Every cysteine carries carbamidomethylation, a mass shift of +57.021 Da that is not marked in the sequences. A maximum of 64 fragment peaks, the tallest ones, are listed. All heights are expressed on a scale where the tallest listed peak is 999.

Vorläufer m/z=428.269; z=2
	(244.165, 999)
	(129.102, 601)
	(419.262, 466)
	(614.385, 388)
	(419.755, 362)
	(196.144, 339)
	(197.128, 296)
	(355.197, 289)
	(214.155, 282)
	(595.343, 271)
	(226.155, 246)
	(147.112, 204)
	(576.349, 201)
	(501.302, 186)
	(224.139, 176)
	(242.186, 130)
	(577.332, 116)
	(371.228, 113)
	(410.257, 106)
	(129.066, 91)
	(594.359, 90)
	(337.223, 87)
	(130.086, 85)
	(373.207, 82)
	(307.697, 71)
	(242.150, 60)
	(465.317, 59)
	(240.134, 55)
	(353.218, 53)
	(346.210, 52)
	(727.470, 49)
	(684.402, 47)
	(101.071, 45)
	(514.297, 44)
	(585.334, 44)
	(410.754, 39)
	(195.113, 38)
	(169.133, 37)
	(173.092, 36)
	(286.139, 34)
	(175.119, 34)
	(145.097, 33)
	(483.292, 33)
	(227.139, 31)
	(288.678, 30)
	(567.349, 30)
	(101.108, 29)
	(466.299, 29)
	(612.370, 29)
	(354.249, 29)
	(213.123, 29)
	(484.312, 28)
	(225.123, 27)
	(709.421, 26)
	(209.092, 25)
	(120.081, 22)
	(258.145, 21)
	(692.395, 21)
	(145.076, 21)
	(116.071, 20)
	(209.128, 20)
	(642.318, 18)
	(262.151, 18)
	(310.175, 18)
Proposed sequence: AVAKLEPK 75% or AVALKEPK 15%
Two adjacent residues could be the other way round.
Observed mass: 854.523 Da
Peak labels, assuming the first:
244.165  y2
129.102  y1-H2O
419.262  precursor-H2O^2+
614.385  y5
419.755  precursor-NH3^2+
355.197  y3-H2O
214.155  a3
595.343  b6-NH3
226.155  y2-H2O
147.112  y1
224.139  b3-H2O
242.186  int(KL)
371.228  int(KLE)
594.359  b6-H2O
130.086  y1-NH3
373.207  y3
307.697  y5^2+
242.150  b3
465.317  b5-H2O
353.218  b4-NH3
346.210  b7-H2O^2+
227.139  y2-NH3
101.108  K immonium
466.299  b5-NH3
612.370  b6
709.421  b7
692.395  b7-NH3

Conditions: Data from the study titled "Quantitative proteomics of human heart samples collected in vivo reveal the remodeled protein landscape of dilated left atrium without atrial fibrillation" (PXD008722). Source organism: Homo sapiens. Sample details: material: right atrium biopsy; clinical group: mitral valve regurgitation; fraction: 2. The protease here was trypsin. Mass spectrometer: Q Exactive. Fragmentation method: HCD.